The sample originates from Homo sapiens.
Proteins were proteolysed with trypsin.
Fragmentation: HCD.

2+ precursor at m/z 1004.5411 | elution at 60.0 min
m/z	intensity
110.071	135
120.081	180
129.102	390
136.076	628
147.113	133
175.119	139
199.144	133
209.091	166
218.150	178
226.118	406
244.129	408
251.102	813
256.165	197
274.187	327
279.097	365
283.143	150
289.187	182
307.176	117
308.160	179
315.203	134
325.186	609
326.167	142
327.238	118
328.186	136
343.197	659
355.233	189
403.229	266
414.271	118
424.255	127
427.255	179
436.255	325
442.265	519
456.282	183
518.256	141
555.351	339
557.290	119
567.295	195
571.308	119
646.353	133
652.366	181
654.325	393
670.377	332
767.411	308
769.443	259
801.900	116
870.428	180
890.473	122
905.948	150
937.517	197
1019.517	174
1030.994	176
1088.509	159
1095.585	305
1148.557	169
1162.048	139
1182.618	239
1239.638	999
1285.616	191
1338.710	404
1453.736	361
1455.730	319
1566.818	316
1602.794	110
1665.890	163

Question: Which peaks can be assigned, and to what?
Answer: 1239.638 = y13+, 343.197 = b3+, 325.186 = b3-H2O+, 442.265 = b4+, 244.129 = b2+, 226.118 = b2-H2O+, 1338.710 = y14+, 654.325 = y6+, 129.102 = y1-H2O+, 1453.736 = y15+, 555.351 = b5+, 670.377 = b6+, 436.255 = y4+, 1566.818 = y16+, 767.411 = y7+, 1095.585 = y11+, 769.443 = b7+, 1182.618 = y12+, 937.517 = y9+, 567.295 = y5+, 289.187 = y3+, 652.366 = b6-H2O+, 120.081 = F immonium, 427.255 = int. VVLD, 218.150 = y2+, 1665.890 = y17+, 328.186 = int. VLD, 315.203 = a3+, 199.144 = int. VV, 147.113 = y1+, 424.255 = b4-H2O+, 414.271 = a4+, 327.238 = int. KVV

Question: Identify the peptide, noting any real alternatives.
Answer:
1. DKVVLDVGSGTGILSMFAAK | 99%

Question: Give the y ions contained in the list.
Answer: y1, y2, y3, y4, y5, y6, y7, y9, y11, y12, y13, y14, y15, y16 and y17.